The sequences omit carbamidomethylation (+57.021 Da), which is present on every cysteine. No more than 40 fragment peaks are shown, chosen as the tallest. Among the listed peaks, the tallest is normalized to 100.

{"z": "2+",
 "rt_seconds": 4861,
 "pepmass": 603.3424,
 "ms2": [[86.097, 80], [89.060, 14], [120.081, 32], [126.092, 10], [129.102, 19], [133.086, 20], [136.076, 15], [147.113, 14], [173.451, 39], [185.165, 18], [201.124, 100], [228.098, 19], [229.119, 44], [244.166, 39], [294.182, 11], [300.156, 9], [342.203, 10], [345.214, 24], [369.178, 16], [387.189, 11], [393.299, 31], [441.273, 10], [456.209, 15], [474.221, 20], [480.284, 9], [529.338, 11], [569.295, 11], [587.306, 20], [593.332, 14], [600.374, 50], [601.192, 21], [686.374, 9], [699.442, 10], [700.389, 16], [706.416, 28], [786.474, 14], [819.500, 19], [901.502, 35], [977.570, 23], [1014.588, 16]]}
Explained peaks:
| m/z | ion |
|---|---|
| 201.12 | a2 |
| 86.10 | L/I immonium |
| 229.12 | b2 |
| 120.08 | F immonium |
| 706.42 | y6 |
| 977.57 | y9 |
| 819.50 | y7 |
| 129.10 | y1-H2O |
| 369.18 | b4-H2O |
| 593.33 | y5 |
| 147.11 | y1 |
| 294.18 | y2 |
| 387.19 | b4 |
| 300.16 | internal AEV |
| 480.28 | y9-H2O++ |
Suggested sequence: DLGTIIAEVFK
Certainty: 99%
Modifications: none
Chemical formula: C56H92N12O17
Monoisotopic mass: 1204.6703 Da
Error: -0.1 ppm
Bonds covered: 6 of 10
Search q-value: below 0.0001
Observed mass: 1204.670 Da
Residues the ladder does not order: D1-L2, G3-T4, A7-V9

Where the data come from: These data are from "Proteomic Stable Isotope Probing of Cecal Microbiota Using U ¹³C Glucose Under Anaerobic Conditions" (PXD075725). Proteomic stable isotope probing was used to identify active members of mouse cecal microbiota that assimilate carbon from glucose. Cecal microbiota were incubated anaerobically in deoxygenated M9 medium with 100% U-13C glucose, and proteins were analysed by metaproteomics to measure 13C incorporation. Conditions of this sample: organism: mouse cecal microbiota; treatment: 100% U-13C glucose labelling; medium: deoxygenated M9 medium with 0.3 g/L sodium thioglycolate; setting: anaerobic incubation. Digestion was done with trypsin. Fragmentation was carried out by HCD, with Orbitrap Fusion Lumos as the instrument.